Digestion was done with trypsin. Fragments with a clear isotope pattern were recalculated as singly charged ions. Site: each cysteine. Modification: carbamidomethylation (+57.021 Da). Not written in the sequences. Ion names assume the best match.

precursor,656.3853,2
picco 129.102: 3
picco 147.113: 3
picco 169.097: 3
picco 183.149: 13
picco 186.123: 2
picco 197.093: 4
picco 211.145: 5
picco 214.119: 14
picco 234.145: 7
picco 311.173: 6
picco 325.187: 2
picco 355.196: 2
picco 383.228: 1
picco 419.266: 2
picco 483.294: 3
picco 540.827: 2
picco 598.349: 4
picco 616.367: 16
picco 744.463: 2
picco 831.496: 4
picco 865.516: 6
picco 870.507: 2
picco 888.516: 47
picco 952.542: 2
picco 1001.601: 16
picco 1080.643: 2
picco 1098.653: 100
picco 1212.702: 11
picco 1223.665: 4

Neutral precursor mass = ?
Mass (neutral) 1310.756 Da, computed as (m/z − 1.00728) × 2.

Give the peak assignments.
147.11: y1 +K
234.15: y2 +S
616.37: y6
744.46: y7 +K
831.50: y8 +S
888.52: y9 +G
1001.60: y10 +I
1098.65: y11 +P
1212.70: y12 +N
214.12: b2 +VN
311.17: b3 +P
129.10: y1-H2O
870.51: y9-H2O
1080.64: y11-H2O
540.83: y11-H2O^2
197.09: b2-NH3
186.12: a2
183.15: PI-CO internal
211.15: PI internal
325.19: NPI internal
355.20: PIGS internal
383.23: PTAL internal
483.29: PIGSK internal

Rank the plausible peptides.
VNPIGSKPTALSK, 99%